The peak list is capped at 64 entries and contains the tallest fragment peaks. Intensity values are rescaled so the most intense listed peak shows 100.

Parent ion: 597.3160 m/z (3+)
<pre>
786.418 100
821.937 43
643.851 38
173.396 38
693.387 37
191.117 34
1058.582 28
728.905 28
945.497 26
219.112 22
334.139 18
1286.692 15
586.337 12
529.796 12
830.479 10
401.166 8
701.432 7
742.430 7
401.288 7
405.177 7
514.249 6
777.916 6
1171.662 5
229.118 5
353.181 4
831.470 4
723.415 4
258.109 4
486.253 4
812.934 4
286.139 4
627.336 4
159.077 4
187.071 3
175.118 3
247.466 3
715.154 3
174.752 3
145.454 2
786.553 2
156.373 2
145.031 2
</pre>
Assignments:
175.118 → y1
401.288 → y3
701.432 → y6
830.479 → y7
945.497 → y8
1058.582 → y9
529.796 → y9++
1171.662 → y10
586.337 → y10++
1286.692 → y11
643.851 → y11++
693.387 → y12++
728.905 → y13++
786.418 → y14++
821.937 → y15++
219.112 → b2
334.139 → b3
405.177 → b4
812.934 → y15-H2O++
191.117 → a2
159.077 → internal AN(deam)-CO
187.071 → internal AN(deam)
229.118 → internal DI
258.109 → internal AN(deam)A
286.139 → internal N(deam)AV
401.166 → internal N(deam)AVD
Putative peptide: FAN(deam)AVDILDEGKDLLR
Confidence: high
Modifications: deamidation on N3
Theoretical neutral mass: 1788.9258 Da
Share of listed intensity explained: 84%
Bond coverage: 12 of 15
Precursor neutral mass: 1788.926 Da
Residues the ladder does not order: G11-D13

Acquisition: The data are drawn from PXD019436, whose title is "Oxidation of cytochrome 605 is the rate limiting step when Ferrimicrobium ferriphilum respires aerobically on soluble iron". The material is from Ferrimicrobium acidiphilum DSM 19497. Experimental condition: run type: fraction series; strain: DSM 19497; material: cells; fraction: basic reverse phase fraction 10. Peptides were generated by digestion with trypsin. Setup: Orbitrap Fusion, HCD.